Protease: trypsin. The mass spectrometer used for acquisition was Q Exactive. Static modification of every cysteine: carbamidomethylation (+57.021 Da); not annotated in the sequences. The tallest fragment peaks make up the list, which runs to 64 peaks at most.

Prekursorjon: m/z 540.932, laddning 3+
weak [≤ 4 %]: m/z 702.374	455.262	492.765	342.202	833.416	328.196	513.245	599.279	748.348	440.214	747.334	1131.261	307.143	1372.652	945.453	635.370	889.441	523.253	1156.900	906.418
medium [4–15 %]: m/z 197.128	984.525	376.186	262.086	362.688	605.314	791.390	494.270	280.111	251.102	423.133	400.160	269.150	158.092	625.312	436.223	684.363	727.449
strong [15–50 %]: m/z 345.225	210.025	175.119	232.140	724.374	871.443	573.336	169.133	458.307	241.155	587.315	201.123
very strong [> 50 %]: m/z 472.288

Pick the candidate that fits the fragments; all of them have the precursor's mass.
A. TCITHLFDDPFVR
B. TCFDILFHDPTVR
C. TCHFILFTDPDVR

Option B.

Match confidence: firm
Matched peaks:
y1: 175.119
y4: 472.288
y5: 587.315
y6: 724.374
y6++: 362.688
y7: 871.443
y7++: 436.223
y8: 984.525
y8++: 492.765
b2: 262.086
y1-NH3: 158.092
y4-NH3: 455.262
int(TV): 201.123
int(DIL): 342.202
int(FDI): 376.186
int(FHD): 400.160
int(CFD): 423.133
int(LFHD): 513.245